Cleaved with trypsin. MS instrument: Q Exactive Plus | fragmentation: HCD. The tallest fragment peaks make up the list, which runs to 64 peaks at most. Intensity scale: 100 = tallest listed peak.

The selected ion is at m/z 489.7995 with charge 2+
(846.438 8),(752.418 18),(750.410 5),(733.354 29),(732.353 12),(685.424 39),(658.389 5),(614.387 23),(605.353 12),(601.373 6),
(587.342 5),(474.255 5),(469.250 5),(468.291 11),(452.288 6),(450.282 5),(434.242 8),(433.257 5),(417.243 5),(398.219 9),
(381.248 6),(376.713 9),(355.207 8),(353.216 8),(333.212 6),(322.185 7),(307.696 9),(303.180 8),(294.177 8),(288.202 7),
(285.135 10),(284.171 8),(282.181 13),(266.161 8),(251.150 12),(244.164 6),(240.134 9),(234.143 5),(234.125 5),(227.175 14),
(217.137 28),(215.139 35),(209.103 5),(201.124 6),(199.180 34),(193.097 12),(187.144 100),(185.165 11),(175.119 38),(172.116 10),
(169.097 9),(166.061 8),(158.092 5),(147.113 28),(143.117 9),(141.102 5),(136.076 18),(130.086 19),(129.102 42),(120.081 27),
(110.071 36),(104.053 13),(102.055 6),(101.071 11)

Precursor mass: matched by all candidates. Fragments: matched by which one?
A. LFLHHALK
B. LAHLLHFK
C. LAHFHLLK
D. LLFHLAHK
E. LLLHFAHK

Final answer: D, LLFHLAHK.

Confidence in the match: very strong, 99%
Annotated peaks:
y1-H2O	129.102
immonium H	110.071
a2	199.180
y1	147.113
immonium F	120.081
y1-NH3	130.086
y6	752.418
b2	227.175
y5	605.353
y4	468.291
int(LFH)	398.219
y6 2+	376.713
y3	355.207
y5 2+	303.180
y2	284.171
y2-H2O	266.161
int(HLA)	322.185
y7 2+	433.257
y4-H2O	450.282